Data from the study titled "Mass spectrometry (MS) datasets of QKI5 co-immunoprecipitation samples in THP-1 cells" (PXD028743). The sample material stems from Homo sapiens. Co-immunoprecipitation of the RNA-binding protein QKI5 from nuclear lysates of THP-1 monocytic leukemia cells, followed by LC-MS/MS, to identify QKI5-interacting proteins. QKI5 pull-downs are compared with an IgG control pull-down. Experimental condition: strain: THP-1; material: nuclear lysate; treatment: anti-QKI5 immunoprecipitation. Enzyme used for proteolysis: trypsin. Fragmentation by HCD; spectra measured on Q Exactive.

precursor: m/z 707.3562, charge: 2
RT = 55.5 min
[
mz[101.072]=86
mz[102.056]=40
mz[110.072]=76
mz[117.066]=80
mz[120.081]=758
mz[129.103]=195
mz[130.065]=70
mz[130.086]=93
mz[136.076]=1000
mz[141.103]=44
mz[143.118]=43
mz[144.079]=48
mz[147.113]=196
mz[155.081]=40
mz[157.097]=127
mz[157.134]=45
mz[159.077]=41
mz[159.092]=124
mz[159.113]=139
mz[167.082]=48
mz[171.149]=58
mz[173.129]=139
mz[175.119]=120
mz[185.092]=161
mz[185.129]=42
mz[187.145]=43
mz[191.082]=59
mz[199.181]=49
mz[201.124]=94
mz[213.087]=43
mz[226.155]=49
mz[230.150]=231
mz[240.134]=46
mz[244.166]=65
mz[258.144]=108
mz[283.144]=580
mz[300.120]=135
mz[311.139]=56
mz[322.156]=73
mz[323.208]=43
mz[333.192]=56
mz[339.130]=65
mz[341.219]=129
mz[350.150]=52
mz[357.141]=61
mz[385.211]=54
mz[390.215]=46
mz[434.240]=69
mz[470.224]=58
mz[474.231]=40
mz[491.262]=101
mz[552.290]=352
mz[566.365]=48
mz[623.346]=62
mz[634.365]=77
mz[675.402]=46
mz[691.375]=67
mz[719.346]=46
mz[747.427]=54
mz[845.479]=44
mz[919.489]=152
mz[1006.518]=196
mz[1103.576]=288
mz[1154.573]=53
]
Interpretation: FYPSD[+57.0215]ITVTWK (0.70) or another sequence or form (0.30)
Measured neutral mass: 1412.698 Da
Explained peaks: 120.081 [F immonium], 129.103 [y1-H2O], 130.086 [y1-NH3], 136.076 [Y immonium], 147.113 [y1], 157.097 [int(PS-CO)], 159.092 [W immonium], 167.082 [int(PS-H2O)], 173.129 [int(TV-CO)], 185.092 [int(PS)], 201.124 [int(TV)], 283.144 [a2], 311.139 [b2], 333.192 [y2], 339.130 [int(PSD[+57.0215]-H2O)], 357.141 [int(PSD[+57.0215])], 434.240 [y3], 470.224 [int(PSD[+57.0215]I)], 552.290 [y9^2], 919.489 [y7], 1006.518 [y8], 1103.576 [y9]